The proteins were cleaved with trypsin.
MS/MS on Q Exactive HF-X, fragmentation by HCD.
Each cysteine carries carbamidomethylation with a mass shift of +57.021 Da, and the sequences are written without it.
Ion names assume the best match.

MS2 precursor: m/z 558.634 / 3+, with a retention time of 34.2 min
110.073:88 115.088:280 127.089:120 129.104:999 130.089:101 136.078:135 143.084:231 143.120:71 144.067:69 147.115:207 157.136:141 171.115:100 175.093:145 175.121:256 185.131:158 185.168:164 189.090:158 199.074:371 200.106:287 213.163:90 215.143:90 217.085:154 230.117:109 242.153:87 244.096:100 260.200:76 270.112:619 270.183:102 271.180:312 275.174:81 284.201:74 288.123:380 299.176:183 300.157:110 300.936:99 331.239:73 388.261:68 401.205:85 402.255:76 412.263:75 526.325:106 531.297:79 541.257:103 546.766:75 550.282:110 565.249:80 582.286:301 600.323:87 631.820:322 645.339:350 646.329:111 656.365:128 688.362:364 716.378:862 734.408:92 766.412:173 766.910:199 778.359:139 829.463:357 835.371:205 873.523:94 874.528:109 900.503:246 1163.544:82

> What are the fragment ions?
175.12: y1 +R
565.25: y4 +EM[Oxidation]N
778.36: y6 +NV
546.77: y9²⁺ +ADK
582.29: y10²⁺ +A
631.82: y11²⁺ +V
688.36: y12²⁺ +I
766.41: y14²⁺ +GV
143.08: b2 +AA
200.11: b3 +G
299.18: b4 +V
412.26: b5 +I
550.28: y10-CH4SO²⁺
656.37: y12-CH4SO²⁺
734.41: y14-CH4SO²⁺
115.09: a2
271.18: a4
242.15: int. VAA
270.18: int. GVI
284.20: int. IVA
766.91: y14²⁺+i

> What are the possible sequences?
AAGVIVAADKNVEM[Oxidation]NR
ID confidence: high, 99%
Lower-ranked matches: n/a
Likely interfering peptide: DTALANENIR [z=2] - b2 217.09, b3 288.12, b4 401.21, y3 402.26, y4 531.30, y5 645.34, y6 716.38, y7 829.46, y8 900.50